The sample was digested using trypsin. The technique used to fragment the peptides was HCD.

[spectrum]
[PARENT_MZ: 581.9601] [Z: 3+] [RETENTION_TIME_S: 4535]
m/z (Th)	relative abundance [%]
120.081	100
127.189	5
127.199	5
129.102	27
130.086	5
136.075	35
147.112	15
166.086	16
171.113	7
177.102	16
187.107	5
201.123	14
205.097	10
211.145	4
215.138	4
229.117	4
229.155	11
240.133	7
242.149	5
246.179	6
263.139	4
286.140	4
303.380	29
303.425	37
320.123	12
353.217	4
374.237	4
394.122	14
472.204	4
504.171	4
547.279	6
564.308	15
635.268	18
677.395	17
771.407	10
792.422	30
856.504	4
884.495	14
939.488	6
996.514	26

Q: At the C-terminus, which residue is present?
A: Lysine [K].

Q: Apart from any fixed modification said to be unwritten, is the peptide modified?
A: Yep: oxidation to kynurenine on W12.

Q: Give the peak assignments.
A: {"147.112": "y1", "246.179": "y2", "374.237": "y3", "564.308": "y4", "677.395": "y5", "792.422": "y6", "939.488": "y7", "996.514": "y8", "394.122": "b3", "635.268": "b6", "129.102": "y1-H2O", "130.086": "y1-NH3", "229.155": "y2-NH3", "547.279": "y4-NH3", "171.113": "internal-IG", "177.102": "internal-GF-CO", "201.123": "internal-DI-CO", "205.097": "internal-GF", "229.117": "internal-DI", "242.149": "internal-IGA", "286.140": "internal-DIG", "320.123": "internal-GFD", "120.081": "immonium F", "136.075": "immonium Y"}

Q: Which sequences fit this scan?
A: YDDIGAIGFDLW(+3.99)QVK (prob. 90%)

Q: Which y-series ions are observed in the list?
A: y1, y2, y3, y4, y5, y6, y7 and y8.

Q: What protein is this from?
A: Calreticulin (CALR, A0A2B4SGP5), residues 180 to 194.

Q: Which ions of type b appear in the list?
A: b3 and b6.

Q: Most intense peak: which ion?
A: m/z 120.081 is due to immonium F, that is, the immonium ion of phenylalanine.